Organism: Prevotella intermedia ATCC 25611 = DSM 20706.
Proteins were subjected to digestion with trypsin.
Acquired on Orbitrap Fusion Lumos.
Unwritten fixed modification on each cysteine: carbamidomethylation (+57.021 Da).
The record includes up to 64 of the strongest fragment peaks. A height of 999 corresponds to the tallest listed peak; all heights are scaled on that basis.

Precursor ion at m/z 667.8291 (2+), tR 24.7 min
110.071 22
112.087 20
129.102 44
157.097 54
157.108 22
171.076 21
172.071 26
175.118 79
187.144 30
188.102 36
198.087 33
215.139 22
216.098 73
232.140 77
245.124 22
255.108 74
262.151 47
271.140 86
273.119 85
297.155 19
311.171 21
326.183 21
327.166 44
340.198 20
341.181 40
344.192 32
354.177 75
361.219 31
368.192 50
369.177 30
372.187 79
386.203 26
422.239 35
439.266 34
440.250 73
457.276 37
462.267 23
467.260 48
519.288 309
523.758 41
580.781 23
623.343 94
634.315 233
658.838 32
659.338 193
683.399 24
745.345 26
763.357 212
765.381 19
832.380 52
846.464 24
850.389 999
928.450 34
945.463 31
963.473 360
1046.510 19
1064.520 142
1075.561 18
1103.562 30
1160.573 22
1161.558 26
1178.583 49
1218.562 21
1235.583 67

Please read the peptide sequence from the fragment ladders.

The neutral mass calculated from the precursor m/z 667.8291 and charge 2+ is 1333.644 Da.

The y ions, taken from the C-terminus, build up from water plus a proton (19.018):
y1 175.118: +156.100 = R
y2 262.151: +87.033 = S
y3 361.219: +99.068 = V
y4 462.267: +101.048 = T
y5 519.288: +57.021 = G
y6 634.315: +115.027 = a gap consistent with D
y7 763.357: +129.042 = E
y8 850.389: +87.032 = S
y9 963.473: +113.084 = L/I
y10 1064.520: +101.047 = T
y12 1235.583: +171.063 = a gap that could be G + N
From the last y ion up to MH+: 99.07 = V

b ions: N-terminus first, starting mass one proton (1.007):
b ion 157.097: +156.090 = a gap that could be R, or G + V
b ion 271.140: +114.043 = N
b ion 372.187: +101.047 = T

Between the cleavages of b 157.097 and y 1235.583, by the precursor mass: 57.02 = G

The steps fix VGNTLSE{115.027}GTVSR, where a mass stands for residues that they leave open. Each L may be isoleucine.

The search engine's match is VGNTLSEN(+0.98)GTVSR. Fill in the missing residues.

The gap of 115.027 is N(+0.98), calculated 115.027.
The peptide's calculated mass is 1333.647 Da.

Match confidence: firm, 99%
Marked peaks:
112.087 → immonium R-NH3
129.102 → a2
157.097 → b2
157.108 → y1-H2O
172.071 → int(GN)
175.118 → y1
187.144 → int(TL-CO)
188.102 → int(NT-CO)
198.087 → int(NT-H2O)
215.139 → int(TL)
216.098 → int(NT)
245.124 → y2-NH3
255.108 → int(GNT-H2O)
262.151 → y2
271.140 → b3
273.119 → int(GNT)
344.192 → y3-NH3
354.177 → b4-H2O
361.219 → y3
372.187 → b4
386.203 → int(GNTL)
462.267 → y4
467.260 → b5-H2O
519.288 → y5
523.758 → y10-H2O 2+
580.781 → y11-H2O 2+
634.315 → y6
745.345 → y7-H2O
763.357 → y7
832.380 → y8-H2O
850.389 → y8
945.463 → y9-H2O
963.473 → y9
1046.510 → y10-H2O
1064.520 → y10
1218.562 → y12-NH3
1235.583 → y12